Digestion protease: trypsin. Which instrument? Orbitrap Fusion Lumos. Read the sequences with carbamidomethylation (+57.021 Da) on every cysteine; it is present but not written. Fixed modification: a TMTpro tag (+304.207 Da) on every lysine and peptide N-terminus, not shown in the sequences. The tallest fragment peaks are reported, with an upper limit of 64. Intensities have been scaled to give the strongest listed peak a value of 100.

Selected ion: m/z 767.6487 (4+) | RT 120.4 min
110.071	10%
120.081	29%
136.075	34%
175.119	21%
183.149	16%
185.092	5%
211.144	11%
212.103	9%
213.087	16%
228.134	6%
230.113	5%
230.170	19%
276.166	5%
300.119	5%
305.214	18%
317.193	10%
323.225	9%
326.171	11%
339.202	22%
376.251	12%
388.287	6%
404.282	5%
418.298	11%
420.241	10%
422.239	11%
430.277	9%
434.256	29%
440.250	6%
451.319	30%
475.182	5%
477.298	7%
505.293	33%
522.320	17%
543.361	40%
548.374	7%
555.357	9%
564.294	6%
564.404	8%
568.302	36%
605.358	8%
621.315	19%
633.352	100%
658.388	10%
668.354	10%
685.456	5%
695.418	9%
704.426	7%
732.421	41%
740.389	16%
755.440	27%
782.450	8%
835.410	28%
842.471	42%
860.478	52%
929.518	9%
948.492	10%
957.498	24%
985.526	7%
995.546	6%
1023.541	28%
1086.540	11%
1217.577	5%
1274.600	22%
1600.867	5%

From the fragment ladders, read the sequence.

With m/z 767.6487 and charge 4+, the precursor has a neutral mass of 3066.566 Da.

y fragments, read from the C-terminus, starting with one water and one proton (19.018):
y1 175.119: +156.101 = R
y3 317.193: +142.074 = possibly A + A
y4 430.277: +113.084 = L/I
y5 543.361: +113.084 = L/I
y6 658.388: +115.027 = D
y7 755.440: +97.052 = P
y8 842.471: +87.031 = S
y9 957.498: +115.027 = D
y10 1086.540: +129.042 = E
y11 1217.577: +131.037 = M
y12 1274.600: +57.023 = G
Difference between MH+ and the last y ion: 1792.97 = a gap, not read here

b ladder, read from the N-terminal end, beginning with a proton (1.007):
b1 434.256: +433.249 = E with the terminal +304.21
b2 505.293: +71.037 = A
b3 633.352: +128.059 = Q
b4 732.421: +99.069 = V
b5 860.478: +128.057 = Q
b6 1023.541: +163.063 = Y

Joining the ladders at b 1023.541 and y 1274.600: 770.44 = a gap, not read here

Partial sequence: EAQVQY{770.44}GMEDSPDLL{142.074}R. L is written for L/I.

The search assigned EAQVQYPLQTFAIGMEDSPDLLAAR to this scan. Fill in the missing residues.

The gap of 770.44 is PLQTFAI, calculated 770.433.
The gap of 142.074 is AA, calculated 142.074.
Total: 3066.566 Da calculated, 3066.566 Da from the precursor.

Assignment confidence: 99%
Peak annotations: 175.119 is y1, 317.193 is y3, 430.277 is y4, 543.361 is y5, 658.388 is y6, 755.440 is y7, 842.471 is y8, 957.498 is y9, 1086.540 is y10, 1217.577 is y11, 1274.600 is y12, 434.256 is b1, 505.293 is b2, 633.352 is b3, 732.421 is b4, 860.478 is b5, 1023.541 is b6, 477.298 is a2, 605.358 is a3, 704.426 is a4, 995.546 is a6, 183.149 is int. PL-CO, 185.092 is int. SP, 211.144 is int. PL, 212.103 is int. QT-H2O, 213.087 is int. PD, 228.134 is int. QV, 230.113 is int. QT, 300.119 is int. DSP, 326.171 is int. PDL, 339.202 is int. PLQ, 440.250 is int. PLQT, 120.081 is imm F, 136.075 is imm Y, 305.214 is tag ion